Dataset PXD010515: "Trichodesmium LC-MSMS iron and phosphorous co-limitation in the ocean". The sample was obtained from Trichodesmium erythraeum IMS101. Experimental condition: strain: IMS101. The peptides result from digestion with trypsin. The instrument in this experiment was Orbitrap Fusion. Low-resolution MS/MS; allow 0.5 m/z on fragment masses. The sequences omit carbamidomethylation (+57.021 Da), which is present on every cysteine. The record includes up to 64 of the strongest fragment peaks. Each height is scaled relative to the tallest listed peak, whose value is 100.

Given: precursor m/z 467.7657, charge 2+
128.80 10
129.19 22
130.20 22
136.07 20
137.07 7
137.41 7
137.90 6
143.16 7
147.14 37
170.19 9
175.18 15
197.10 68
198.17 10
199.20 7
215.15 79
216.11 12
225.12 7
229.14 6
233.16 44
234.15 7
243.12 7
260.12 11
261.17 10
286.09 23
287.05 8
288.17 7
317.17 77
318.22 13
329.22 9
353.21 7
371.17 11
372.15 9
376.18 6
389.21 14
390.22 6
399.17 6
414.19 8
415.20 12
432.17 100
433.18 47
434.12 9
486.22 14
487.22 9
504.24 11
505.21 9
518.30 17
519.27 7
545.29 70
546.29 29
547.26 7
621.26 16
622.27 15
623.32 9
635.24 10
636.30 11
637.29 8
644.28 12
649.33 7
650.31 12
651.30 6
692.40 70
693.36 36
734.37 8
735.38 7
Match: EIFIDGLK (confident, 99%)
Mods: none | Elemental formula: C44H71N9O13 | Calculated monoisotopic mass: 933.5171 Da | Precursor mass error: -0.3 ppm | Backbone bonds with an ion: 6 of 7 | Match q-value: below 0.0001 | Protein match: branched-chain-amino-acid transaminase (Tery_0889, Q117N4) | Residues: 113-120 | Species: Trichodesmium erythraeum | Precursor neutral mass: 933.517 Da | Residues the ladder does not order: E1-I2
Ion assignments: y4 (432.17), a2 (215.15), y3 (317.17), y6 (692.40), y5 (545.29), y1 (147.14), y6+i (693.36), y5+i (546.29), y4-NH3 (415.20), y2 (260.12), y4-H2O (414.19), b2-H2O (225.12), b3 (390.22)